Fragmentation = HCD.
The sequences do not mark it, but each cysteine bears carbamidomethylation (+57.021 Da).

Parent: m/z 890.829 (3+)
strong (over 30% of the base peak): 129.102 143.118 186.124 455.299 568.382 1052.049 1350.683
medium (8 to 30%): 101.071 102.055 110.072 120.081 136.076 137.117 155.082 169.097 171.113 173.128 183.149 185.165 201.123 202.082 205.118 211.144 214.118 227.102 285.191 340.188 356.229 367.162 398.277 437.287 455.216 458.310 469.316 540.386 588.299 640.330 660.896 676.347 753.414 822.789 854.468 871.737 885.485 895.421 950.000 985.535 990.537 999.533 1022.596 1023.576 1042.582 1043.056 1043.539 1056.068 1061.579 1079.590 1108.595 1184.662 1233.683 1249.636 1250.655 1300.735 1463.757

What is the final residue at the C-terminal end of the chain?
That is serine (S).

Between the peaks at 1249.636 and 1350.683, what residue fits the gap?
The match is threonine (T): gap 101.047, residue mass 101.048.

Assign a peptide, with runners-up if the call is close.
AVGKVIPELN[Deamidated]GKLTGMAFRVPTANVS
Match confidence: confident

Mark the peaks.
y2 +VS	205.118
y6	588.299
y9 +FRV	990.537
y10 +A	1061.579
y12 +GM	1249.636
y13 +T	1350.683
y14 +L	1463.757
y20²⁺	1052.049
y21²⁺ +I	1108.595
b2 +AV	171.113
b4 +GK	356.229
b5 +V	455.299
b6 +I	568.382
b10	1022.596
b13²⁺ +GKL	660.896
b24²⁺	1233.683
y20-NH3²⁺	1043.539
b5-H2O	437.287
a2	143.118
a6	540.386
int(IP-CO)	183.149
int(GK)	186.124
int(IP)	211.144
int(NV)	214.118
int(PE)	227.102
int(VGK)	285.191
int(IPE)	340.188
int(GKVI)	398.277
int(PELN[Deamidated])	455.216
int(PELN[Deamidated]GK)	640.330
imm. E	102.055
imm. F	120.081

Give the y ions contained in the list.
y2, y6, y9, y10, y12, y13, y14, y20 and y21.

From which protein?
Glyceraldehyde-3-phosphate dehydrogenase (GAPDH, P04406), residues 216 to 241.

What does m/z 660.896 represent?
The ion observed at m/z 660.896 is b13²⁺. It represents the first 13 residues (AVGKVIPELNGKL), charge 2+.

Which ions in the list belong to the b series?
b2, b4, b5, b6, b10, b13 and b24.